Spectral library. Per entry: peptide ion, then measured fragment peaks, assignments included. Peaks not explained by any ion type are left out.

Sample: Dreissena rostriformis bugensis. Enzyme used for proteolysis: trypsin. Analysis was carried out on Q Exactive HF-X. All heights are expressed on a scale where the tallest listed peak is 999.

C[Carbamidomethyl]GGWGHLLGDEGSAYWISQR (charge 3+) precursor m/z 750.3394
m/z 110.071 intensidad 223 [H immonium];
m/z 133.043 intensidad 175 [a1];
m/z 136.076 intensidad 604 [Y immonium];
m/z 159.091 intensidad 444 [W immonium];
m/z 175.119 intensidad 314 [y1];
m/z 199.181 intensidad 316 [internal LL-28];
m/z 216.098 intensidad 158 [internal SQ];
m/z 227.175 intensidad 145 [internal LL];
m/z 275.079 intensidad 181 [b3];
m/z 390.210 intensidad 597 [y3];
m/z 503.293 intensidad 855 [y4];
m/z 654.777 intensidad 152 [b13-18^2];
m/z 655.237 intensidad 209 [b6];
m/z 689.372 intensidad 999 [y5];
m/z 768.320 intensidad 190 [b7];
m/z 852.434 intensidad 646 [y6];
m/z 881.408 intensidad 236 [b8];
m/z 923.470 intensidad 240 [y7];
m/z 1067.525 intensidad 249 [y9]
P(correct): 90%

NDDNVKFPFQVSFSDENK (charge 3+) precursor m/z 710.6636
m/z 101.071 intensidad 168 [Q immonium];
m/z 120.081 intensidad 958 [F immonium];
m/z 129.102 intensidad 654 [y1-18];
m/z 202.082 intensidad 234 [a2];
m/z 207.113 intensidad 254 [internal SF-28];
m/z 217.134 intensidad 207 [internal FP-28];
m/z 230.077 intensidad 554 [b2];
m/z 235.108 intensidad 207 [internal SF];
m/z 245.128 intensidad 204 [internal FP];
m/z 261.156 intensidad 352 [y2];
m/z 345.105 intensidad 191 [b3];
m/z 372.187 intensidad 170 [y3-18];
m/z 373.187 intensidad 333 [internal PFQ];
m/z 459.147 intensidad 190 [b4];
m/z 505.226 intensidad 154 [y4];
m/z 558.215 intensidad 273 [b5];
m/z 592.256 intensidad 481 [y5];
m/z 739.324 intensidad 446 [y6];
m/z 816.356 intensidad 194 [b7-17];
m/z 826.355 intensidad 999 [y7];
m/z 833.375 intensidad 276 [b7];
m/z 925.425 intensidad 546 [y8];
m/z 1036.462 intensidad 176 [y9-17];
m/z 1297.602 intensidad 261 [y11]
P(correct): 99%

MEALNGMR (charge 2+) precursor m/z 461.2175
m/z 102.055 intensidad 114 [E immonium];
m/z 104.053 intensidad 507 [M immonium];
m/z 158.092 intensidad 139 [y1-17];
m/z 175.119 intensidad 844 [y1];
m/z 233.096 intensidad 531 [a2];
m/z 261.091 intensidad 380 [b2];
m/z 332.127 intensidad 138 [b3];
m/z 363.182 intensidad 125 [y3];
m/z 477.222 intensidad 296 [y4];
m/z 590.307 intensidad 287 [y5];
m/z 661.344 intensidad 999 [y6];
m/z 790.386 intensidad 552 [y7]
P(correct): 99%